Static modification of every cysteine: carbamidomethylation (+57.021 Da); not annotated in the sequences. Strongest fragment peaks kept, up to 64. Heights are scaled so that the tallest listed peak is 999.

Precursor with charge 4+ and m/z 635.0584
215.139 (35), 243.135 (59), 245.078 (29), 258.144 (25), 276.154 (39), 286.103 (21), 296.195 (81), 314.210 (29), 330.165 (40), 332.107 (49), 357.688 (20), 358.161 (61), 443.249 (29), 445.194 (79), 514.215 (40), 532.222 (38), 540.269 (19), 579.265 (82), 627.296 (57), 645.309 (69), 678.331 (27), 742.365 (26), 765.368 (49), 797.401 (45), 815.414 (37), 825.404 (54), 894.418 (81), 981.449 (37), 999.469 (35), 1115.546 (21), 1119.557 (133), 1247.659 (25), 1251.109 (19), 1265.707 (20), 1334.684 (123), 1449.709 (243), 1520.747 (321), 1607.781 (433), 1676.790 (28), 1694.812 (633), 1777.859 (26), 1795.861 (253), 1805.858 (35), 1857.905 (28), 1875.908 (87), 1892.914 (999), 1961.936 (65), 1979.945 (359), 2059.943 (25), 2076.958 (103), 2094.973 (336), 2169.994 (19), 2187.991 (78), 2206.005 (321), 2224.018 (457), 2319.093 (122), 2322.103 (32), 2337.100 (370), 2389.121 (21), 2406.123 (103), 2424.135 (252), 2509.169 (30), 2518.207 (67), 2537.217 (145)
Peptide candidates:
#1 LSIEDSPTSSADSKPKESVSSEEK, 0.99
Modified residues: none
Monoisotopic mass: 2536.2028 Da
Bond coverage: 18 of 23
Organism: Saccharomyces cerevisiae
Neutral mass: 2536.204 Da
Stretches of unproven order: P15-E17, S20-E22, E23-K24
Peak labels: 1892.914 (y18), 1694.812 (y16), 2224.018 (y21), 1607.781 (y15), 2337.100 (y22), 1979.945 (y19), 2094.973 (y20), 1520.747 (y14), 2206.005 (y21-H2O), 1795.861 (y17), 2424.135 (y23), 1449.709 (y13), 2537.217 (parent), 1119.557 (y10), 1334.684 (y12), 2319.093 (y22-H2O), 2076.958 (y20-H2O), 2406.123 (y23-H2O), 579.265 (y5), 296.195 (b3-H2O), 445.194 (int SIED), 645.309 (b6), 1961.936 (y19-H2O), 358.161 (int IED), 243.135 (int IE), 627.296 (b6-H2O), 825.404 (b8-H2O), 765.368 (y7), 332.107 (int EDS), 330.165 (int SIE), 276.154 (y2), 999.469 (b10-H2O), 215.139 (int IE-CO), 245.078 (int ED), 443.249 (b4), 314.210 (b3), 1676.790 (y16-H2O), 678.331 (y6), 1777.859 (y17-H2O), 742.365 (b7), 258.144 (y2-H2O), 1247.659 (y11), 540.269 (b5-H2O)

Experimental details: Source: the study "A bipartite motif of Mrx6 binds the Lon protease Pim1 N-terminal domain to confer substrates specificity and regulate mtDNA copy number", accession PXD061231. Organism of origin: Saccharomyces cerevisiae. Sample conditions: material: mitochondria. Protease used: trypsin. The experiment used impact II as its mass spectrometer. The peak lists were processed by MaxQuant, which moves fragments of known charge to their 1+ m/z.